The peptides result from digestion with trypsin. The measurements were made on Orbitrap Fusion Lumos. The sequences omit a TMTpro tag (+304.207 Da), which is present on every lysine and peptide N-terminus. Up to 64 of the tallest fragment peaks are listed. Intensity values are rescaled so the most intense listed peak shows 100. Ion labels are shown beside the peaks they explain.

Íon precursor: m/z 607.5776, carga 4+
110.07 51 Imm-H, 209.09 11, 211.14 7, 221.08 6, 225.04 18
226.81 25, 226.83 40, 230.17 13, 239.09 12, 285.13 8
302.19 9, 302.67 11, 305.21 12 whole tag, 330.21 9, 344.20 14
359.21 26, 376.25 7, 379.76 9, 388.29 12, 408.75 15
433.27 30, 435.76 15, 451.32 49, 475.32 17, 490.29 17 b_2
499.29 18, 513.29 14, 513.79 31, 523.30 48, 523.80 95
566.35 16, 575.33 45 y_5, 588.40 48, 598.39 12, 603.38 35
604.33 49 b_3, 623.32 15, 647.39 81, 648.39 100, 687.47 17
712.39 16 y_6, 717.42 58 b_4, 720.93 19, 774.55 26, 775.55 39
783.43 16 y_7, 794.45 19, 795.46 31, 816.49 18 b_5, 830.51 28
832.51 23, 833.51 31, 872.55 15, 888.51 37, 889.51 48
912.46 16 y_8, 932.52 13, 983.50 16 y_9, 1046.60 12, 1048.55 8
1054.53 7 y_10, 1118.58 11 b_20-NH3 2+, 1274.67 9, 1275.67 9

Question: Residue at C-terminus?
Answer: Arginine, written R.

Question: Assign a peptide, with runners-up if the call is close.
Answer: {"NANLVVVMGGNAAEAHPVGFR": 0.98}
Looks chimeric with: QIGVADHFPLYVR (3+), giving b_3 603.38 | y_5 647.39 | y_6 794.45 | b_6 888.51